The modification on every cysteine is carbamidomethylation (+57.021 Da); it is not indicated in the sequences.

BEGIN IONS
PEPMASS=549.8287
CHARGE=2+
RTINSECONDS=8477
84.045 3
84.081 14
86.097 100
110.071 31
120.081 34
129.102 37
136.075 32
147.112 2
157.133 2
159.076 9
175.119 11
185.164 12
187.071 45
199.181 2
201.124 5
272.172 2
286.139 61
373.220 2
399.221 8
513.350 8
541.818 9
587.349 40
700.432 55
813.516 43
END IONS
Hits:
1) DAVIITLTPR	75%
2) DAVILTLTPR	25%
Precursor neutral mass: 1097.643 Da
Fragment matches (top candidate):
| m/z | ion |
|---|---|
| 175.119 | y1 |
| 272.172 | y2 |
| 373.220 | y3 |
| 587.349 | y5 |
| 700.432 | y6 |
| 813.516 | y7 |
| 187.071 | b2 |
| 286.139 | b3 |
| 399.221 | b4 |
| 159.076 | a2 |
| 86.097 | imm(L/I) |

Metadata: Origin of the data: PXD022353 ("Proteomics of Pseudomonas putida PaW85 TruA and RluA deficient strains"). Species sampled: Pseudomonas putida KT2440. Sample details: strain: PaW85 (KT2440 isogenic); material: whole cells; genotype: wild type; medium: M9 glucose + casamino acids; time: mid-log phase. The peptides come from proteins digested with trypsin. Acquisition instrument: LTQ Orbitrap XL.